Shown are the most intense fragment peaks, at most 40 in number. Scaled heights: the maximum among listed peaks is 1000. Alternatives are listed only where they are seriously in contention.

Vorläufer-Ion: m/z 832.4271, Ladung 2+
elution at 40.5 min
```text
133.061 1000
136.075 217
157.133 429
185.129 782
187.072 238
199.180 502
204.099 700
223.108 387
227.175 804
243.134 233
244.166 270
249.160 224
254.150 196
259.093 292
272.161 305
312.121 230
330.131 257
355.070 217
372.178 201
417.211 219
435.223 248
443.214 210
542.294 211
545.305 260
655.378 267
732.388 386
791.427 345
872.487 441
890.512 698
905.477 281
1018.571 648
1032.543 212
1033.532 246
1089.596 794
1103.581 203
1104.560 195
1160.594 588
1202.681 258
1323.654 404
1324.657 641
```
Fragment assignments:
133.061 y1 +N
204.099 y2 +A
185.129 b2 +LA
272.161 b3 +S
435.223 b4 +Y
791.427 b7 +LDK
890.512 b8 +V
1018.571 b9 +Q
1089.596 b10 +A
545.305 b10^2
1202.681 b11 +L
187.072 y2-NH3
254.150 b3-H2O
417.211 b4-H2O
872.487 b8-H2O
157.133 a2
244.166 a3
243.134 int(LE)
259.093 int(EE)
312.121 int(EEA-H2O)
330.131 int(EEA)
372.178 int(LEE)
443.214 int(ALEE)
136.075 immonium Y
Ranking:
- LASYLDKVQALEEAN (prob. 99%)
PTMs: none; Cleavages seen: 10 of 14; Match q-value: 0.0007; Protein's organism: Homo sapiens; Precursor neutral mass: 1662.840 Da; Peptide ends: one end was not made by the enzyme

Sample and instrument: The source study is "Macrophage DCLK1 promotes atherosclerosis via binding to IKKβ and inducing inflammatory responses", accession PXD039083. The sample comes from Homo sapiens. Recorded for this sample: strain: HEK293T; material: cell lysate immunoprecipitate; genotype: Flag-DCLK1 overexpression; extract: co-immunoprecipitation. Cleavage enzyme: trypsin. Instrument: Q Exactive Plus, HCD.